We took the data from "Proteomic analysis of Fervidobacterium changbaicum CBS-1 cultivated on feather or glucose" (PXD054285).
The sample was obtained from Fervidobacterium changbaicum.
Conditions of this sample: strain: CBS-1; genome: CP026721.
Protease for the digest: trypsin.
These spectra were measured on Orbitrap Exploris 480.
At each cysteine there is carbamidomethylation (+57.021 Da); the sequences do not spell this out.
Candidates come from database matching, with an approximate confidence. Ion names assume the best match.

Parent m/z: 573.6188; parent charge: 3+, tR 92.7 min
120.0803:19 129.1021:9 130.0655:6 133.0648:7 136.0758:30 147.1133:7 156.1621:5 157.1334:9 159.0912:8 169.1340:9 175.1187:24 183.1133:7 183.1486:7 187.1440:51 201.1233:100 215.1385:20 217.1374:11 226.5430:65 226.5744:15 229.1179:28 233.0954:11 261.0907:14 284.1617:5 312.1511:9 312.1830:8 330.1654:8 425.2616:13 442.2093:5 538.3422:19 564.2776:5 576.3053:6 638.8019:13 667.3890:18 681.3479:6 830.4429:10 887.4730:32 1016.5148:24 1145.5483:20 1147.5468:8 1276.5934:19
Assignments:
| m/z | ion |
|---|---|
| 201.12 | a2 |
| 187.14 | internal-LT-CO |
| 887.47 | y7 |
| 136.08 | Imm-Y |
| 229.12 | b2 |
| 1016.51 | y8 |
| 175.12 | y1 |
| 1145.55 | y9 |
| 215.14 | internal-LT |
| 538.34 | y4 |
| 1276.59 | y10 |
| 667.39 | y5 |
| 261.09 | internal-ME |
| 638.80 | y10(2+) |
| 425.26 | y3 |
| 233.10 | internal-ME-CO |
| 830.44 | y6 |
| 312.15 | b3-H2O |
| 330.17 | b3 |
| 564.28 | y9-H2O(2+) |
Putative peptide: DLTIMEEGYELIHR
Estimated confidence: 99%
Modified residues: none; Formula: C75H119N19O25S; Calculated mass: 1717.8345 Da; Precursor error: +0.0 ppm; Cleavages seen: 11 of 13; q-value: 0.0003; Precursor neutral mass: 1717.835 Da